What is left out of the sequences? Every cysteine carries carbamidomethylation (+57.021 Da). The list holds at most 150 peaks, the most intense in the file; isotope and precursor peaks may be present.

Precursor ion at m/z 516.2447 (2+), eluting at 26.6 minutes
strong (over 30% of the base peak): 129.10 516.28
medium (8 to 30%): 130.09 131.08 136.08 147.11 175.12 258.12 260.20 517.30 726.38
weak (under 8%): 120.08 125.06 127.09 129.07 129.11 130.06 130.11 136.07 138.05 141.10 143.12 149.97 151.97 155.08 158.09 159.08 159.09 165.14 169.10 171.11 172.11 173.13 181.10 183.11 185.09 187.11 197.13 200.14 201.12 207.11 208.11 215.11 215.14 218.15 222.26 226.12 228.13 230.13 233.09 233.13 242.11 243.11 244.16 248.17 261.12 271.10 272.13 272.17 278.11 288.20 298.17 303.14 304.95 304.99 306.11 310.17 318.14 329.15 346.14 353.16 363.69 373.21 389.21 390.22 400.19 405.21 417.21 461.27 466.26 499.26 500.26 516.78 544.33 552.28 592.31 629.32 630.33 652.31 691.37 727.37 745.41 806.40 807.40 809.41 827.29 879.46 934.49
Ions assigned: y1 147.11, y2 310.17, y4 466.26, y5 629.32, y6 726.38, y6²⁺ 363.69, b2 159.08, b3 306.11, y1-H2O 129.10, y1-NH3 130.09, b3-CH4SO 242.11, a2 131.08, a3 278.11, internal PYG 318.14, internal PYGV 417.21, Y immonium 136.08, y5 iso1 630.33
Suggested sequence: SAM[Oxidation]PYGVYK
Match probability: 0.99
Also possible: -
Elemental formula: C47H70N10O14S
Calculated mass: 1030.4794 Da
Error: -4.4 ppm
Intensity explained: 34%
Backbone bonds with an ion: 6 of 8
Protein match: Arginyl-tRNA--protein transferase 1 (Ate1, Q9Z2A5)

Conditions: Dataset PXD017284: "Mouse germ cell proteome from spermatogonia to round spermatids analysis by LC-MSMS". The biological source of the sample is Mus musculus. The peptides result from digestion with trypsin. Spectra were recorded on Q Exactive HF using HCD fragmentation.